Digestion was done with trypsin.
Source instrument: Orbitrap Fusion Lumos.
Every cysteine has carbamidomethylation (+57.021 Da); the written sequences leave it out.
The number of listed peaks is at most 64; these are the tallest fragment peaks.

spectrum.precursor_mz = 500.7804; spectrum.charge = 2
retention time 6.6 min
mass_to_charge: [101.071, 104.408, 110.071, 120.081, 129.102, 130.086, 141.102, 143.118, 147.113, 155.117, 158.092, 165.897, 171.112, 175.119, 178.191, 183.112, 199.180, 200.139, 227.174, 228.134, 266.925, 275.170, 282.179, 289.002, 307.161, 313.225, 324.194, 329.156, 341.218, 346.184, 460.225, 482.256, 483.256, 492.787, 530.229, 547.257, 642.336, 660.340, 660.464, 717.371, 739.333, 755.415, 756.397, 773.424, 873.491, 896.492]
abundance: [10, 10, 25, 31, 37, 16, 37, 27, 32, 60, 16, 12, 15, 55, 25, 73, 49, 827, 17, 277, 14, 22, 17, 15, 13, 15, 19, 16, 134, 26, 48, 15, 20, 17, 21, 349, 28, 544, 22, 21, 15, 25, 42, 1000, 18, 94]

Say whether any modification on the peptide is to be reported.
No.

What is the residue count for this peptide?
9 residues long.

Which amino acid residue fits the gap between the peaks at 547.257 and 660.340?
The interval measures 113.083 and matches leucine or isoleucine (L/I), residue mass 113.084.

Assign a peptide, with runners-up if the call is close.
NILLSNGNR
Confidence: 99%
Next best: -

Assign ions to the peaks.
158.092  y(1)-NH3
175.119  y(1)
199.180  int. IL-CO
200.139  a(2)
227.174  int. IL
228.134  b(2)
313.225  a(3)
324.194  b(3)-NH3
329.156  y(3)-NH3
341.218  b(3)
346.184  y(3)
460.225  y(4)
530.229  y(5)-NH3
547.257  y(5)
642.336  y(6)-H2O
660.340  y(6)
755.415  y(7)-H2O
756.397  y(7)-NH3
773.424  y(7)